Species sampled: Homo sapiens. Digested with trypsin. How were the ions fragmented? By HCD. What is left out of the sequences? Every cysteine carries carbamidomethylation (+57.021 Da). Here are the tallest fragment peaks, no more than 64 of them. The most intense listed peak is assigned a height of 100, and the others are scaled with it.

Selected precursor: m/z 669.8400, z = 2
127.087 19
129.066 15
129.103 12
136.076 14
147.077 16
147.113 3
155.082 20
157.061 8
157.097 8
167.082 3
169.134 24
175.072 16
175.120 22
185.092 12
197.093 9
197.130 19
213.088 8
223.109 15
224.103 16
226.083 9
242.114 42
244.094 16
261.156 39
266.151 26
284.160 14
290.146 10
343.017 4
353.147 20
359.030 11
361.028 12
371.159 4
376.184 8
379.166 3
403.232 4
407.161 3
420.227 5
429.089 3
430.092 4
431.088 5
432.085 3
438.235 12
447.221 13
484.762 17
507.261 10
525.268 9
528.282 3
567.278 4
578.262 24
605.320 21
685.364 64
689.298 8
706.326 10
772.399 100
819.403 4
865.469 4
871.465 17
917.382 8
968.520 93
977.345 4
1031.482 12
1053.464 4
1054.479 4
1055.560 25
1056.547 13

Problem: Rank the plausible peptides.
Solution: Q[Deamidated]GPSPVSPNALDR
Certainty: very strong

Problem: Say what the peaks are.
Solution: {"y1+": 175.12, "y2+": 290.15, "y3+": 403.23, "y6+": 685.36, "y7+": 772.40, "y8+": 871.47, "y9+": 968.52, "y9++": 484.76, "y10+": 1055.56, "y10++": 528.28, "y12++": 605.32, "b4+": 371.16, "b6+": 567.28, "b4-H2O+": 353.15, "internal-GP-CO": 127.09, "internal-GP": 155.08, "internal-PS-CO": 157.10, "internal-PS-H2O": 167.08, "internal-PV-CO": 169.13, "internal-PS": 185.09, "internal-PV": 197.13, "internal-GPS-H2O": 224.10, "internal-GPS": 242.11, "internal-SPV-H2O": 266.15, "internal-SPV": 284.16}

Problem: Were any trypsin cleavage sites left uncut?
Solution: None were missed.

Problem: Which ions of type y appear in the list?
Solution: y1, y2, y3, y6, y7, y8, y9, y10 and y12.

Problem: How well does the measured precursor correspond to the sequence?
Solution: theoretical_mz=669.8360; error=+5.9 ppm.